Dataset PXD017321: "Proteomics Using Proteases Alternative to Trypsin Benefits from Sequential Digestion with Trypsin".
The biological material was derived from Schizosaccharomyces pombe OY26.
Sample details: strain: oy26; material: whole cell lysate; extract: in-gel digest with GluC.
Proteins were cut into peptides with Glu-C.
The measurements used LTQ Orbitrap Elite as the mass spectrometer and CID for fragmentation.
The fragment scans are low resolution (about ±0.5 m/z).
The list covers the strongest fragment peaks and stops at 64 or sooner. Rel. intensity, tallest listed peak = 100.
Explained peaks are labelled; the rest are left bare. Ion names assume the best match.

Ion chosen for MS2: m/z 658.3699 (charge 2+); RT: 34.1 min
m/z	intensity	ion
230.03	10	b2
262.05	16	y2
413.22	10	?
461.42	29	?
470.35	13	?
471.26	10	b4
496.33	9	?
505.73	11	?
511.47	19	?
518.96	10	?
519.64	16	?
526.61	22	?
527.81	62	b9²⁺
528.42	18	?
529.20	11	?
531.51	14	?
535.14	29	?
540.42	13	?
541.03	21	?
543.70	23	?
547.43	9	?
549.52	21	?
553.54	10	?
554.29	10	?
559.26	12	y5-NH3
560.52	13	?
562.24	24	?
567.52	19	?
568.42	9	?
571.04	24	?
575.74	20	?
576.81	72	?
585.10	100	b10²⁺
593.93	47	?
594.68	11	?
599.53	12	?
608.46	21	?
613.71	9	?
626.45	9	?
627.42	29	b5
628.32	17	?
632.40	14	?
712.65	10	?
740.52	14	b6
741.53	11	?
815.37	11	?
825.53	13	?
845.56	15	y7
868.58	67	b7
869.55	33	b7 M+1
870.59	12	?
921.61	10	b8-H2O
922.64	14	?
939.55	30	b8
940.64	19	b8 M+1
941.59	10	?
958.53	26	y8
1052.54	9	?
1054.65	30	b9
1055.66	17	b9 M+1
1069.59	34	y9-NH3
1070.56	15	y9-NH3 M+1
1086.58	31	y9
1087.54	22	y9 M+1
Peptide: TKQLRLKADNE
Confidence in the match: high, 99%
Modified residues: none
Formula: C55H98N18O19
Monoisotopic mass: 1314.7256 Da
Error: -0.2 ppm
Intensity explained: 45%
From protein: Tropomyosin (cdc8, Q02088)
Organism: Schizosaccharomyces pombe
Residues the ladder does not order: T1-K2